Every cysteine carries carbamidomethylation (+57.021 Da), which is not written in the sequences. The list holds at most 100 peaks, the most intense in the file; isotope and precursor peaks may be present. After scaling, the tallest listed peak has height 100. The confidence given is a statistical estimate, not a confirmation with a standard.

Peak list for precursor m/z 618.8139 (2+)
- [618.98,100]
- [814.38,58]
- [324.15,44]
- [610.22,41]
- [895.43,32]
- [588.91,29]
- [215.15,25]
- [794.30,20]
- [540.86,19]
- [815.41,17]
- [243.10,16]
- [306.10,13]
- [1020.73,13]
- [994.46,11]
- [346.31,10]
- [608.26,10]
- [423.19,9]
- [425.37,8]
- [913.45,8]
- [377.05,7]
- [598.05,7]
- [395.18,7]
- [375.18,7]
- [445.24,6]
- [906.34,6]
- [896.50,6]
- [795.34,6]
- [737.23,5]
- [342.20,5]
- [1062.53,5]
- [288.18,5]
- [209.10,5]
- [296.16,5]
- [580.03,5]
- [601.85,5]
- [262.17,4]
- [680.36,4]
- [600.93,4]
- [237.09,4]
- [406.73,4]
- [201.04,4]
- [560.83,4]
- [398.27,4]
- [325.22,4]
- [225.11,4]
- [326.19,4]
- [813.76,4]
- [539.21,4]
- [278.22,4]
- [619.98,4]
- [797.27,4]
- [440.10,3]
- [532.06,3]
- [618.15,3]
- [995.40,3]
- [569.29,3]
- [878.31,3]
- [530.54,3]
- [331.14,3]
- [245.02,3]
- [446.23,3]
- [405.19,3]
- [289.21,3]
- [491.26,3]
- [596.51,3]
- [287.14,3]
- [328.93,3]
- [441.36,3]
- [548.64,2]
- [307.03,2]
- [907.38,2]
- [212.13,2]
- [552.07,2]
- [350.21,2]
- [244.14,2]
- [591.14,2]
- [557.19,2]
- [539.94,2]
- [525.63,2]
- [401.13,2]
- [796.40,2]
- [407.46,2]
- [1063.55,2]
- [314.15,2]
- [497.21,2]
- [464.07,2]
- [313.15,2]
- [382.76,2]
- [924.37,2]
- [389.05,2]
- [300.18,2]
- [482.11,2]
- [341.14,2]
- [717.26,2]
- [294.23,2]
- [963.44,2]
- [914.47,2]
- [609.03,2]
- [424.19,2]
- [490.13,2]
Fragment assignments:
y(3) +GNR 346.31
y(4) +V 445.24
y(5) +Y 608.26
y(6) +E 737.23
y(7) +G 794.30
y(8) +T 895.43
y(9) +V 994.46
b(2) +EL 243.10
b(3) +V 342.20
b(10) 1062.53
b(2)-H2O 225.11
b(3)-H2O 324.15
a(2) 215.15
a(3) 314.15
precursor-H2O++ 610.22
y(7) isotope 795.34
y(8) isotope 896.50
y(9) isotope 995.40
b(10) isotope 1063.55
Possible sequences:
1. ELVTGEYVGNR	99%
Modifications: none
Intensity explained: 34%
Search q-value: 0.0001
Protein: Uncharacterized protein YheG (yheG, O07548)
Protein's organism: Bacillus subtilis
Residues whose order the peaks leave open: E1-L2, G9-N10

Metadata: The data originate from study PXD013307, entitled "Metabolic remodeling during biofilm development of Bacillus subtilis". The origin of the sample is Bacillus subtilis subsp. subtilis NCIB 3610 = ATCC 6051 = DSM 10. Experimental condition: strain: NCIB 3610; material: pellicle biofilm cells; time: 28 h. Proteolysis was carried out with trypsin. Precursors were fragmented using HCD. MS2 resolution: low (0.5 m/z tolerance).